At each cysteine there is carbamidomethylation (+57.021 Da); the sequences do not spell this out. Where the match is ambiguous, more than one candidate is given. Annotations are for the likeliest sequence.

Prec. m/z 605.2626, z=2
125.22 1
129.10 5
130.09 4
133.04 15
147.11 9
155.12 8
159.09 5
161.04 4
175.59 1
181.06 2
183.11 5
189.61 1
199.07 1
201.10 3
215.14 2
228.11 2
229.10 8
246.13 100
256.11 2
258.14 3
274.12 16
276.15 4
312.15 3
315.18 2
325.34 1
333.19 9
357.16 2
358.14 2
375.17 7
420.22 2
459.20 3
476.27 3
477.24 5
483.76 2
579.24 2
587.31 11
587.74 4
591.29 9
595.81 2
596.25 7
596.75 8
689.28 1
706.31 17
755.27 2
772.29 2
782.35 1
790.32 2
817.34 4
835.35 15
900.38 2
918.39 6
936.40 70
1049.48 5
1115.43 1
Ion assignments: 246.13 a2, 936.40 y8, 706.31 y6, 274.12 b2, 835.35 y7, 133.04 a1, 591.29 y5, 333.19 y2, 147.11 y1, 596.75 parent-NH3++, 596.25 parent-H2O++, 375.17 b3, 918.39 y8-H2O, 1049.48 y9, 159.09 immonium W, 129.10 y1-H2O, 477.24 y4, 130.09 y1-NH3, 817.34 y7-H2O, 459.20 internal LTED, 357.16 b3-H2O, 772.29 b7-H2O, 315.18 y2-H2O, 420.22 y3, 215.14 internal LT, 689.28 y6-NH3
Ranking: {"CLTEDNGSWK": "99%"}
Monoisotopic mass: 1208.5132 Da
Precursor error: -2.1 ppm
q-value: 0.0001
Observed mass: 1208.511 Da
Residues whose order the peaks leave open: none

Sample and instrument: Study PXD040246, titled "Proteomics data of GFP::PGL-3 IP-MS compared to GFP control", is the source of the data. Sample origin: Caenorhabditis elegans. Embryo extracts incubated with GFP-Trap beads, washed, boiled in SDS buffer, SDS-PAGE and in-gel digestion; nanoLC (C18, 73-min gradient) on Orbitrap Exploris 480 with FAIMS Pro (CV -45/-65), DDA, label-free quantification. Conditions of this sample: material: embryos; treatment: heat stress (26 °C); extract: GFP-Trap immunoprecipitation. Digestion enzyme: trypsin. Peptides were fragmented with HCD and the spectra were recorded on Orbitrap Exploris 480.